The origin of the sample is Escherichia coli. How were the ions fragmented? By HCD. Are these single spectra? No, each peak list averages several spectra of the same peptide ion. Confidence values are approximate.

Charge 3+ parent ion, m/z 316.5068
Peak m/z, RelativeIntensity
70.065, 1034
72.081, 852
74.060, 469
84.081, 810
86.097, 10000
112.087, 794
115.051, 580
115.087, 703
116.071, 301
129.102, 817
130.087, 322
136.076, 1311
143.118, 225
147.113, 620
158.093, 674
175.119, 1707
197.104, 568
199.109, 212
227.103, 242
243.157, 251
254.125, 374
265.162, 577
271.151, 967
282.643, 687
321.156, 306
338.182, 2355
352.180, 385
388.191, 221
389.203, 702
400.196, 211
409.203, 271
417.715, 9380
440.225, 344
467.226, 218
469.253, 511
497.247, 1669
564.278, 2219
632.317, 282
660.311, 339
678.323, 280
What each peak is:
* 70.065 = imm P
* 86.097 = imm L/I
* 112.087 = imm R-NH3
* 115.051 = int. GG
* 136.076 = imm Y
* 143.118 = a2
* 158.093 = y1-NH3
* 175.119 = y1
* 199.109 = int. PE-CO
* 227.103 = int. PE
* 271.151 = int. GGR
* 282.643 = y4++
* 321.156 = y2-NH3
* 338.182 = y2
* 352.180 = y5-NH3++
* 389.203 = y6++
* 409.203 = y7-NH3++
* 417.715 = y7++
* 440.225 = int. GRPE
* 467.226 = y3
* 564.278 = y4
Match: LGGRPEYR
P(correct): 0.99
Competing matches: none in contention
Modified residues: none
Elemental formula: C41H66N14O12
Calculated mass: 946.4985 Da
Intensity explained: 77%
Cleavages seen: 6 of 7
Protein: Ribose-5-phosphate isomerase A (rpiA, P0A7Z0)
Order taken from the database: G3-R4